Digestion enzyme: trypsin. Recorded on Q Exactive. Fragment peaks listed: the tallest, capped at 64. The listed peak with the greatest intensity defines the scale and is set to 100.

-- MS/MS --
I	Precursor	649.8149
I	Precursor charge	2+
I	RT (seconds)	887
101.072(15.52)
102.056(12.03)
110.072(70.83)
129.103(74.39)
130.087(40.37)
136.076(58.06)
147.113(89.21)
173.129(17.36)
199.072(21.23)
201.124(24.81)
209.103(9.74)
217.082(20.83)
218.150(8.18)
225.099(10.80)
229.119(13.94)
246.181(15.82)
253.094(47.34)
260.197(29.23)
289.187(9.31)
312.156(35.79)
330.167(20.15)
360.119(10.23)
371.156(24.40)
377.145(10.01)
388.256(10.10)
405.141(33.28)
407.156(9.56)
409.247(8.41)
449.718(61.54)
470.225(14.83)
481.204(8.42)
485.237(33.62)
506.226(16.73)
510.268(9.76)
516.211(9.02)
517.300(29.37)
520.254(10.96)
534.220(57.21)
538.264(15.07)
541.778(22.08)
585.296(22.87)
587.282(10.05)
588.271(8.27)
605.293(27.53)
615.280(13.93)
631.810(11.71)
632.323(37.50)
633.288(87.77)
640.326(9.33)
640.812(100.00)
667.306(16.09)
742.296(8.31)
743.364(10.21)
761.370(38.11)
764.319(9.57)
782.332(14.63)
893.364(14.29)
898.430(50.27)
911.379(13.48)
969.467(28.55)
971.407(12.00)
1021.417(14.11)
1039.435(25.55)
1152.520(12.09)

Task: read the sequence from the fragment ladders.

At charge 2+, a precursor m/z of 649.8149 gives a neutral mass of 1297.615 Da.

With water plus a proton (19.018) as the starting point, the y ladder from the C-terminus reads:
y1 147.113: +128.095 = K
y2 260.197: +113.084 = L/I
y3 388.256: +128.059 = Q
y4 517.300: +129.044 = E
y5 632.323: +115.023 = possibly D
y6 761.370: +129.047 = E
y7 898.430: +137.060 = H
y8 969.467: +71.037 = A
Going from the last y ion to the whole peptide (MH+): 329.16 = a gap of unknown composition

b series, read from the N-terminus, beginning at a proton (1.007):
b2 217.082: +216.075 = a gap that may be D + T, or E + S (this step gives no order)
b3 330.167: +113.085 = L/I
b5 538.264: +208.097 = a gap that may be A + H (this step gives no order)
b6 667.306: +129.042 = E
b7 782.332: +115.026 = possibly D
b8 911.379: +129.047 = E
b9 1039.435: +128.056 = Q
b10 1152.520: +113.085 = L/I
How far from the last b ion to MH+ minus water? 128.09 = K

That gives [216.075]LAHE[115.026]EQLK; these steps do not settle the rest. I and L are not distinguished.

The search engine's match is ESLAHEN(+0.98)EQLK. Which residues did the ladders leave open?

ES accounts for the 216.075 gap (calc. 216.075).
N(+0.98) accounts for the 115.026 gap (calc. 115.027).
The whole peptide comes to 1297.615 Da, against 1297.615 measured.

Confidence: almost certain
Ions assigned: 640.812 = precursor-H2O++, 147.113 = y1+, 129.103 = y1-H2O+, 110.072 = imm(H), 449.718 = y7++, 898.430 = y7+, 130.087 = y1-NH3+, 761.370 = y6+, 632.323 = y5+, 312.156 = b3-H2O+, 485.237 = y8++, 517.300 = y4+, 260.197 = y2+, 969.467 = y8+, 1039.435 = b9+, 201.124 = int SL, 585.296 = y10++, 541.778 = y9++, 199.072 = b2-H2O+, 217.082 = b2+, 330.167 = b3+, 173.129 = int SL-CO, 667.306 = b6+, 101.072 = imm(Q), 538.264 = b5+, 782.332 = b7+, 893.364 = b8-H2O+, 1021.417 = b9-H2O+, 911.379 = b8+, 1152.520 = b10+, 102.056 = a1+, 520.254 = b5-H2O+, 743.364 = y6-H2O+, 388.256 = y3+, 510.268 = a5+, 209.103 = int AH, 764.319 = b7-H2O+